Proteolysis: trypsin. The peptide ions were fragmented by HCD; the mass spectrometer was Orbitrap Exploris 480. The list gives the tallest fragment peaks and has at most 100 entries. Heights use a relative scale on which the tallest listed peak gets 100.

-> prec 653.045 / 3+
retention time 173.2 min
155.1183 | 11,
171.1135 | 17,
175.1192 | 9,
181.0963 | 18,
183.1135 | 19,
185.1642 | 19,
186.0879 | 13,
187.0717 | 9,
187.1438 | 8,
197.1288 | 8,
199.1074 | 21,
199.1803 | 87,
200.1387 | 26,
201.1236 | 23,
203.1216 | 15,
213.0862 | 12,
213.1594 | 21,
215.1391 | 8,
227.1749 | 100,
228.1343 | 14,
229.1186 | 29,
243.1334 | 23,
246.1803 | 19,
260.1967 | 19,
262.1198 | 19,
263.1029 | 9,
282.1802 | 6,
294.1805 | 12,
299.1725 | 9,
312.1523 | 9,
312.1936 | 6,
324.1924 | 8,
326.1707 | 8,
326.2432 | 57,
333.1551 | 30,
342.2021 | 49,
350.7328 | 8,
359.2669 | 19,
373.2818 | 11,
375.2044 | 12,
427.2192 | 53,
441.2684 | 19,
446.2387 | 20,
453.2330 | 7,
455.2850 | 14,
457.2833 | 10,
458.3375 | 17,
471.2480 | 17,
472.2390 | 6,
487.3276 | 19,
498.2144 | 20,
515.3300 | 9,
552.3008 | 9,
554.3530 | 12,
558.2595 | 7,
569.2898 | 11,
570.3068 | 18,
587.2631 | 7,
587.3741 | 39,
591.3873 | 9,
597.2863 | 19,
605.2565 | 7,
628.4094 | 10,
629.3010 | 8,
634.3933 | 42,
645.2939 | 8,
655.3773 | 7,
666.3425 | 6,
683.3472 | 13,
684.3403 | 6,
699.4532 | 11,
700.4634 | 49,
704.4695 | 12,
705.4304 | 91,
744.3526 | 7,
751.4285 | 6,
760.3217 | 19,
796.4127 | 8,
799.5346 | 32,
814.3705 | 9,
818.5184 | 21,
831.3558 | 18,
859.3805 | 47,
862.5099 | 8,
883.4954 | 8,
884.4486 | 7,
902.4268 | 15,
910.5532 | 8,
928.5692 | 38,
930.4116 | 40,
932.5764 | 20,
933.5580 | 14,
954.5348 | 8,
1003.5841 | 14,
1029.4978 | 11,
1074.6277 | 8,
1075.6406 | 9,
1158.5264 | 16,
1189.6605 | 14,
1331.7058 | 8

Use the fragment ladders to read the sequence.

Precursor m/z 653.045, charge 3+, neutral mass 1956.113 Da.

y series, read from the C-terminus, beginning at water plus a proton (19.018):
y2 260.1967: +241.1789 = a gap that could be K + L/I
y3 373.2818: +113.0851 = L/I
y4 487.3276: +114.0458 = N
y5 634.3933: +147.0657 = F
y6 705.4304: +71.0371 = A
y7 818.5184: +113.0880 = L/I
y9 1003.5841: +185.0657 = a gap that could be A + N, or G + Q
y10 1074.6277: +71.0436 = A
y11 1189.6605: +115.0328 = D
MH+ minus the last y ion: 767.46 = a stretch that the mass alone does not identify

The b ladder begins at 1.007 (a proton) and is read from the N-terminus:
b2 227.1749: +226.1676 = a gap consistent with L/I + L/I
b3 326.2432: +99.0683 = V
b4 457.2833: +131.0401 = M
b6 655.3773: +198.0940 = a gap that could be P + T
b8 883.4954: +228.1181 = a gap that could be D + L/I, or E + V
b9 954.5348: +71.0394 = A

Joining the ladders at b 655.3773 and y 1189.6605: 113.09 = L/I

Sequence with mass gaps: [gap 226.1676]VM[gap 198.0940]LDA[gap 185.0657]LAFNL[gap 241.1789]. I and L are not distinguished.

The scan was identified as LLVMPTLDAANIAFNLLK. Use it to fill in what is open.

226.1676 Da is LL, whose residues add up to 226.168.
198.0940 Da is PT, whose residues add up to 198.100.
185.0657 Da is AN, whose residues add up to 185.080.
241.1789 Da is LK, whose residues add up to 241.179.
Calculated mass 1956.112 Da; observed 1956.113 Da.

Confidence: 99%
Ions assigned: 187.1438 is y3^2, 199.1803 is a2, 227.1749 is b2, 260.1967 is y2, 294.1805 is PTL-18 internal, 299.1725 is ANI internal, 312.1936 is PTL internal, 326.2432 is b3, 333.1551 is AFN internal, 373.2818 is y3, 375.2044 is FNL internal, 427.2192 is PTLD internal, 446.2387 is NIAF internal, 457.2833 is b4, 487.3276 is y4, 569.2898 is PTLDAA internal, 634.3933 is y5, 655.3773 is b6, 705.4304 is y6, 818.5184 is y7, 883.4954 is b8, 954.5348 is b9, 1003.5841 is y9, 1074.6277 is y10, 1075.6406 is y10 isotope, 1189.6605 is y11